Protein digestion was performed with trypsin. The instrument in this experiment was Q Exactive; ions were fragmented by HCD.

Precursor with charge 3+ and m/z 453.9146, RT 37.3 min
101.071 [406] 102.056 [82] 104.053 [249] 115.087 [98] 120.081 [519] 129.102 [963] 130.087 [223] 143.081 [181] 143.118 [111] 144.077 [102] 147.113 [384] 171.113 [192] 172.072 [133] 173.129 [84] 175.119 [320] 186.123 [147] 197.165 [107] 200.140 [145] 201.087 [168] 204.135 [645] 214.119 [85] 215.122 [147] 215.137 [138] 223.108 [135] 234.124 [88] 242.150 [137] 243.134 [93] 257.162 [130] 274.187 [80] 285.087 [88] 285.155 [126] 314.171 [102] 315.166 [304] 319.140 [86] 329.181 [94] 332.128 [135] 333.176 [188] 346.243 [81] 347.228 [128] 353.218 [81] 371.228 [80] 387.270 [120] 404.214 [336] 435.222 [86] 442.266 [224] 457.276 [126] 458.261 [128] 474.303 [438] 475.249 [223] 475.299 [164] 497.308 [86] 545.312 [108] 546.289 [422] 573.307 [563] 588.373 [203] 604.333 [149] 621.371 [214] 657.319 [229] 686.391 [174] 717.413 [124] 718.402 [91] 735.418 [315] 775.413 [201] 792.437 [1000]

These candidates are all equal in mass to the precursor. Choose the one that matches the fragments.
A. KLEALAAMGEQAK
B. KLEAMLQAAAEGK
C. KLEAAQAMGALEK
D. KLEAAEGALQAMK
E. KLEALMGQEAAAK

B
Matches (b and y ions) = 4 for A, 10 for B, 3 for C, 4 for D and 4 for E.

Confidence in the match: almost certain, 99%
Matched peaks:
- 147.113: y1
- 204.135: y2
- 333.176: y3
- 404.214: y4
- 475.249: y5
- 546.289: y6
- 371.228: b3
- 442.266: b4
- 573.307: b5
- 686.391: b6
- 129.102: y1-H2O
- 130.087: y1-NH3
- 186.123: y2-H2O
- 315.166: y3-H2O
- 657.319: y7-NH3
- 353.218: b3-H2O
- 545.312: a5
- 214.119: int(AAA)
- 314.171: int(LEA)
- 332.128: int(EAM)
- 101.071: Imm-Q
- 102.056: Imm-E
- 104.053: Imm-M
Likely co-fragmented peptide: IGNFSIVR (2+), giving b2 171.113, y1 175.119, y2 274.187, b3 285.155, y3 387.270, y4 474.303, y5 621.371, y6 735.418, y7 792.437